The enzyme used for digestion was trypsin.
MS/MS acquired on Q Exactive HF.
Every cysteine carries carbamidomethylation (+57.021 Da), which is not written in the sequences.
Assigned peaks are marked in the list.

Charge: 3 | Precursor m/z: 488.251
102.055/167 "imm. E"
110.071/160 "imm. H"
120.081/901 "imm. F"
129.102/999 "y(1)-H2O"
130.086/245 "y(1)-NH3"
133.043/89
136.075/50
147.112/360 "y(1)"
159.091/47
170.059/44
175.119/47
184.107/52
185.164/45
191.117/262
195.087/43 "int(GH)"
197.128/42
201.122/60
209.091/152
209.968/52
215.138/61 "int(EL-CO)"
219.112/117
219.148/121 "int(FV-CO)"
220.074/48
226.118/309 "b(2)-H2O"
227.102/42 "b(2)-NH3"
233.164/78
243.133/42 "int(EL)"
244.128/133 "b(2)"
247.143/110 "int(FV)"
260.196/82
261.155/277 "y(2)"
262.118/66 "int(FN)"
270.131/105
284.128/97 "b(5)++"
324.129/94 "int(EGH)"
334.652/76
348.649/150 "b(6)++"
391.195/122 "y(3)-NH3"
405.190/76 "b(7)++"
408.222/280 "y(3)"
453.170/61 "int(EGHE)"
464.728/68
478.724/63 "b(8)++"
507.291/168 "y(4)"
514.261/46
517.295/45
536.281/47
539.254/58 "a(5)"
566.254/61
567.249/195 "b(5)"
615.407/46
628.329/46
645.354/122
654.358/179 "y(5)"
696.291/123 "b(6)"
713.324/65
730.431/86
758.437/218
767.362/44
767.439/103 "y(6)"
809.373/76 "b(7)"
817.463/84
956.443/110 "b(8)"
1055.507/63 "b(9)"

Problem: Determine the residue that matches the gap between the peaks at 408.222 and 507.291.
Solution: The difference is 99.069, which corresponds to valine (V), residue mass 99.068.

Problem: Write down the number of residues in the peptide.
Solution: 12 residues.

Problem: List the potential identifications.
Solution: DKEGHELFVFNK - 99%